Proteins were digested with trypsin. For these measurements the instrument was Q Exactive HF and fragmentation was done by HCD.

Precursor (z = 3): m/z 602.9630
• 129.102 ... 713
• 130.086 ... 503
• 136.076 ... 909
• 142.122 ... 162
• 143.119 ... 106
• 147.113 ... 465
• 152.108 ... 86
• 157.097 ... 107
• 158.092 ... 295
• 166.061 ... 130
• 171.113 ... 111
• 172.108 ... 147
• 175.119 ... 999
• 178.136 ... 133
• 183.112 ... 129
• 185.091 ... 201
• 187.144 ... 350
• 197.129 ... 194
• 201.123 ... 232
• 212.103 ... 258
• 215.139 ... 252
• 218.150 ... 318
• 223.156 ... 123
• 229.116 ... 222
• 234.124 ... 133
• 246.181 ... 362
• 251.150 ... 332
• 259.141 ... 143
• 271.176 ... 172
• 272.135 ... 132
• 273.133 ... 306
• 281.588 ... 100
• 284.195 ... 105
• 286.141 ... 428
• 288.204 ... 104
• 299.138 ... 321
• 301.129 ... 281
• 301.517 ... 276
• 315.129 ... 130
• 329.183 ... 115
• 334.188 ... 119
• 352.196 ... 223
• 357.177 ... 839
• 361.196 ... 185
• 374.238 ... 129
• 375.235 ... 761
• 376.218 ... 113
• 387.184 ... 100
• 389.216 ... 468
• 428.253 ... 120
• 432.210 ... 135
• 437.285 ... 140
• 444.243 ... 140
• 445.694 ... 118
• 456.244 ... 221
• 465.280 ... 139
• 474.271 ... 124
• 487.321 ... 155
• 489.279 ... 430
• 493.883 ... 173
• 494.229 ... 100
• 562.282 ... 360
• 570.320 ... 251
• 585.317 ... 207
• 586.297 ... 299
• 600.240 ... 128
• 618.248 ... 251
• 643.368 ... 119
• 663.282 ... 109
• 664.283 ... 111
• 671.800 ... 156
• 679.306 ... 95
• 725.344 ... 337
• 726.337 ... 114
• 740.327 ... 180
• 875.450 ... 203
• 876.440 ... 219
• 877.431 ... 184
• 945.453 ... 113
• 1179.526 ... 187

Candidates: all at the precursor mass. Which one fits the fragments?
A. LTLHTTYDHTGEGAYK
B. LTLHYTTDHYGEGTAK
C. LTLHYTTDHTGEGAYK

Candidate B.

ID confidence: 0.99
Annotation: 147.113 is y1, 218.150 is y2, 376.218 is y4, 562.282 is y6, 725.344 is y7, 1179.526 is y11, 671.800 is y12 2+, 740.327 is y13 2+, 215.139 is b2, 465.280 is b4, 129.102 is y1-H2O, 130.086 is y1-NH3, 201.123 is y2-NH3, 273.133 is y6-NH3 2+, 663.282 is y12-NH3 2+, 197.129 is b2-H2O, 187.144 is a2, 437.285 is a4, 334.188 is TLH-H2O internal, 352.196 is TLH internal, 136.076 is Y immonium